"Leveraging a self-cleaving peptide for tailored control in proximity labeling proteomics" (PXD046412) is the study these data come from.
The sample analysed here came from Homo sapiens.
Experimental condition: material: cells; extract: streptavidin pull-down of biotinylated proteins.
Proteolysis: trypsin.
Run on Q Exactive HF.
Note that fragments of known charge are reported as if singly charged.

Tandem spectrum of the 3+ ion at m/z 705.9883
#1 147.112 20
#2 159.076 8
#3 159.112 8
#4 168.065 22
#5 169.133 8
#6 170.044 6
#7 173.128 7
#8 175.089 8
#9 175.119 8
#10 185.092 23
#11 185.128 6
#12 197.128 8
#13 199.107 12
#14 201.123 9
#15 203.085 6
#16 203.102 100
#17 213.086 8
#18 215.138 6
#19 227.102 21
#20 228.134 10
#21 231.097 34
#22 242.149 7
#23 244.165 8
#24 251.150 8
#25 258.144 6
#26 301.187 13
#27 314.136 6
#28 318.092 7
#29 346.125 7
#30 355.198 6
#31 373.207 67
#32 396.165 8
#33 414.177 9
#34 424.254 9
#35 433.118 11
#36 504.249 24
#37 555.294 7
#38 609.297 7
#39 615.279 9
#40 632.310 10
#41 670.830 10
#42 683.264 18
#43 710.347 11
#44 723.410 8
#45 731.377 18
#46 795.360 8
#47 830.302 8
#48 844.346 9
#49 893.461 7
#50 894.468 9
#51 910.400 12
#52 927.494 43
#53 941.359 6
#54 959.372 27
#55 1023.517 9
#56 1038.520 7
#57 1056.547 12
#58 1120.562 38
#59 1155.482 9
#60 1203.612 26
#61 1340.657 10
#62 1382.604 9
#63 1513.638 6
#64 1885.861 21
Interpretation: TEDSDDIHFEPVVQMPEK
ID confidence: almost certain, 99%
Modified residues: none
Elemental formula: C91H138N22O34S
Share of listed intensity explained: 61%
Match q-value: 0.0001
Stretches of unproven order: T1-E2, S4-I7, P11-V12, P16-E17
Annotation: y1 = 147.112; y3 = 373.207; y4 = 504.249; y5 = 632.310; y6 = 731.377; y8 = 927.494; y9 = 1056.547; y10 = 1203.612; y11 = 1340.657; y11(2+) = 670.830; y16 = 1885.861; b2 = 231.097; b3 = 346.125; y2-H2O = 258.144; y3-H2O = 355.198; y5-NH3 = 615.279; y9-H2O = 1038.520; b2-H2O = 213.086; a2 = 203.102; PV-CO internal = 169.133; PV internal = 197.128; EP-CO internal = 199.107; EP internal = 227.102; VQ internal = 228.134; IH internal = 251.150; DSD internal = 318.092; HFE-H2O internal = 396.165; HFE internal = 414.177; PVVQ internal = 424.254; DSDD internal = 433.118; PVVQM internal = 555.294